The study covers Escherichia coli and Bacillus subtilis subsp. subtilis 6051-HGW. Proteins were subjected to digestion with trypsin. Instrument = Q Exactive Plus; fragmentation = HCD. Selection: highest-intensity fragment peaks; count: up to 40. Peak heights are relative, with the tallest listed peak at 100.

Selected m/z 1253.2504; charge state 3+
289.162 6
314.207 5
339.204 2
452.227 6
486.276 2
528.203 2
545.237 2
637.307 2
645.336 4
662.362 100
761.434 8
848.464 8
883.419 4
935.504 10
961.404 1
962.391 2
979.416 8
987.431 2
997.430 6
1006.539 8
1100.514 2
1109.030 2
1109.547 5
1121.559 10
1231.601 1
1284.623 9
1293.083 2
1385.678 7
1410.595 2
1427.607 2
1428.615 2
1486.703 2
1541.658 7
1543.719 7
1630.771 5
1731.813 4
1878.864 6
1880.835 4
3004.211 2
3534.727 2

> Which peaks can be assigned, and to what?
289.162 [y(2) +NR] | 452.227 [y(3) +Y] | 662.362 [y(5) +PL] | 761.434 [y(6) +V] | 848.464 [y(7) +S] | 935.504 [y(8) +S] | 1006.539 [y(9) +A] | 1121.559 [y(10) +D] | 1284.623 [y(11) +Y] | 1385.678 [y(12) +T] | 1486.703 [y(13) +T] | 1543.719 [y(14) +G] | 1630.771 [y(15) +S] | 1731.813 [y(16) +T] | 1878.864 [y(17) +F] | 1109.030 [y(20)++ +PQL] | 314.207 [b(3) +TLV] | 637.307 [b(5) +YC[+57.0215]] | 997.430 [b(9)] | 1427.607 [b(13)] | 1541.658 [b(14) +N] | 645.336 [y(5)-NH3] | 1100.514 [y(20)-NH3++] | 979.416 [b(9)-H2O] | 339.204 [internal-PQL] | 545.237 [internal-PEGFN] | 1428.615 [b(13) M+1]

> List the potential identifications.
TLVYC[+57.0215]SEGSPEGFNPQLFTSGTTYDASSVPLYNR
How sure: near certain

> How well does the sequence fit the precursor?
Theory gives m/z 1253.2491; the error is then +1.1 ppm.